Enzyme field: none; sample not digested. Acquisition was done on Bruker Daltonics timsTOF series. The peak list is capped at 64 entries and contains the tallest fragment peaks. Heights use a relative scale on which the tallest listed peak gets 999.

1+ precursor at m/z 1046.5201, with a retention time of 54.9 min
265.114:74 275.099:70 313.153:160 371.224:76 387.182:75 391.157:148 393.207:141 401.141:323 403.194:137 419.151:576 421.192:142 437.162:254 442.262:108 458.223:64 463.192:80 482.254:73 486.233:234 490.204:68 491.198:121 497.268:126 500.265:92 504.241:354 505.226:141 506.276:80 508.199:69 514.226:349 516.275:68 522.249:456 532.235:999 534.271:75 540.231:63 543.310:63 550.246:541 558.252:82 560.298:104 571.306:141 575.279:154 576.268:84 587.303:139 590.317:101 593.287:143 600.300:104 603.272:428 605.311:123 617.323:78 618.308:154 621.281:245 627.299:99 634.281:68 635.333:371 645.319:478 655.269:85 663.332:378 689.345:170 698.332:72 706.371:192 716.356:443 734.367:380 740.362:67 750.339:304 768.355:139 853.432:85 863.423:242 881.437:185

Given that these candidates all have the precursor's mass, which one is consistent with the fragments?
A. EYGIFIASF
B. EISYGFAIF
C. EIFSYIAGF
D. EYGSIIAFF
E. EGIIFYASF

Option D.

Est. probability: 0.99
Peak labels:
313.153	y2
497.268	y4
437.162	b4
550.246	b5
663.332	b6
734.367	b7
881.437	b8
419.151	b4-H2O
532.235	b5-H2O
645.319	b6-H2O
716.356	b7-H2O
863.423	b8-H2O
265.114	a2
522.249	a5
635.333	a6
706.371	a7
853.432	a8
371.224	int GSII